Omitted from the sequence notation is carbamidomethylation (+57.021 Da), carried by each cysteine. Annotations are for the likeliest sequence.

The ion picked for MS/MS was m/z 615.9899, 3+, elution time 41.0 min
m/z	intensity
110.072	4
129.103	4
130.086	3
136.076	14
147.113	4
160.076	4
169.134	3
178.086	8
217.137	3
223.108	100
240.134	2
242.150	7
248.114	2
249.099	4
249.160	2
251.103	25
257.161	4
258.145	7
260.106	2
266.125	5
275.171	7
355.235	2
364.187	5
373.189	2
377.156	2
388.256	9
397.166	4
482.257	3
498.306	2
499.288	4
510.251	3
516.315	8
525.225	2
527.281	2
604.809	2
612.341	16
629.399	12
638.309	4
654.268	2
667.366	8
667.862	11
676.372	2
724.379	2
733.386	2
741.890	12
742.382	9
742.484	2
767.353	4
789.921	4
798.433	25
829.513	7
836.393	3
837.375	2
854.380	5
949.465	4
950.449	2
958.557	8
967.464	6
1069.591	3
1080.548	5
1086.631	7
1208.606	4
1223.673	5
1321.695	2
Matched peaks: 110.072 = H immonium, 129.103 = y1-18, 130.086 = y1-17, 136.076 = Y immonium, 147.113 = y1, 223.108 = a2, 242.150 = IQ internal, 251.103 = b2, 257.161 = y2-18, 258.145 = y2-17, 260.106 = MQ internal, 266.125 = QH internal, 275.171 = y2, 355.235 = IIQ internal, 364.187 = b3, 373.189 = LMQ internal, 388.256 = y3, 397.166 = MQH internal, 498.306 = y4-18, 499.288 = y4-17, 510.251 = LMQH internal, 516.315 = y4, 525.225 = MQHQ internal, 612.341 = y10^2, 629.399 = y5, 667.366 = y11-18^2, 667.862 = y11-17^2, 676.372 = y11^2, 741.890 = y12^2, 742.484 = y6, 789.921 = y13-17^2, 798.433 = y13^2, 829.513 = y7, 958.557 = y8, 1069.591 = y9-17, 1223.673 = y10
Likeliest peptide: SYLMQHQESIIQLQK - 99%
Modifications: none
Theoretical neutral mass: 1844.9455 Da
Bonds covered: 12 of 14
Protein: Protein phosphatase Slingshot homolog 1 (SSH1, Q8WYL5)
Location: 804-818
Observed mass: 1844.948 Da
Order not fixed by the main ion series: S1-Y2, H6-Q7

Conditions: This sample is of Homo sapiens origin. Fragmentation by HCD.